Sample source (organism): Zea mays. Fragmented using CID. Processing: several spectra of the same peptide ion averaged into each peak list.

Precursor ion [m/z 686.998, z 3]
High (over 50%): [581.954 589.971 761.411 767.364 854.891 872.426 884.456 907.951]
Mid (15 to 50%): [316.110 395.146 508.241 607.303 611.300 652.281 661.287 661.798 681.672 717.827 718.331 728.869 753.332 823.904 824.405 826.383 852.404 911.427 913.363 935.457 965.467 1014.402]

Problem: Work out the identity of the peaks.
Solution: 652.28 y6, 753.33 y7, 913.36 y8, 1014.40 y9, 661.29 y12(2+), 717.83 y13(2+), 767.36 y14(2+), 823.90 y15(2+), 872.43 y16(2+), 581.95 y16(3+), 907.95 y17(2+), 965.47 y18(2+), 316.11 b3, 395.15 b4-H2O, 508.24 b5-H2O, 607.30 b6-H2O, 661.80 y12(2+) isotope, 718.33 y13(2+) isotope, 824.41 y15(2+) isotope

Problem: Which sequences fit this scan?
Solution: EDAPLVLHGITC(cam)TFEGGDK (prob. 99%)